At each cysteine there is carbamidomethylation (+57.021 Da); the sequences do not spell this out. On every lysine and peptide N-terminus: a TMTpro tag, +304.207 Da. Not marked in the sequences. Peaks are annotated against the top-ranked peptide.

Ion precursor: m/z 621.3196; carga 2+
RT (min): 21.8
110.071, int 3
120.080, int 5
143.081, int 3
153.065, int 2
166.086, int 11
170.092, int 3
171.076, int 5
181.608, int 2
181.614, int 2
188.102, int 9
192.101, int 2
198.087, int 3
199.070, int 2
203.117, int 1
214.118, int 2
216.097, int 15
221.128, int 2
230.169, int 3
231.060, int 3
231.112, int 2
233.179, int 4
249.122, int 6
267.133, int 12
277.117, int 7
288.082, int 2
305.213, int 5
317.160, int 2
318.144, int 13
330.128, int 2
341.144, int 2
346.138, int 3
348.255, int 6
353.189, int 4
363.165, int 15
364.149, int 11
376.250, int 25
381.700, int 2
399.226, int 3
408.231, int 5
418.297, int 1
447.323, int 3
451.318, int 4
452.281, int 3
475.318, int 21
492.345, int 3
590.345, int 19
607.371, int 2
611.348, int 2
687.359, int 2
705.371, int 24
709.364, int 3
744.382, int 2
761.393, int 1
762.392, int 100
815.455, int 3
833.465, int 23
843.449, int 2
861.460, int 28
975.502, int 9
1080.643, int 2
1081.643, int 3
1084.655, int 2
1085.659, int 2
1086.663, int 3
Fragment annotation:
mz,ion
120.080,imm F
166.086,y1
188.102,int. NT-CO
198.087,int. NT-H2O
214.118,int. VN
216.097,int. NT
231.060,int. DD
249.122,y2-H2O
267.133,y2
288.082,int. DDG
305.213,cleaved tag
330.128,int. VDD
348.255,a1
363.165,y3-H2O
364.149,y3-NH3
376.250,b1
447.323,a2
475.318,b2
590.345,b3
687.359,b4-H2O
705.371,b4
744.382,b5-H2O
762.392,b5
833.465,a6
843.449,b6-H2O
861.460,b6
975.502,b7
Candidate peptides:
- AVDDGVNTF (confidence 99%)
Mods: only the fixed ones
Chemical formula: C48[13C]7H85N11[15N]2O19
Protein match: T-complex protein 1 subunit theta (CCT8, P50990)
Location: 391-399
Measured neutral mass: 1240.625 Da
Peptide ends: one end was not made by the enzyme
Residues the ladder does not order: none

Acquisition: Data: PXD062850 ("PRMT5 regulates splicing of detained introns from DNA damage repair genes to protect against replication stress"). The biological source of the sample is Homo sapiens. Urea lysis, reduction and alkylation, chloroform-methanol precipitation, LysC/trypsin digestion, TMT labelling, basic pH reversed-phase fractionation (96 concatenated to 24, 12 analysed), LC-MS/MS on Orbitrap Eclipse. The sample: material: Merkel cell carcinoma cells. Proteins were cut into peptides with trypsin. Instrument: Orbitrap Eclipse, HCD.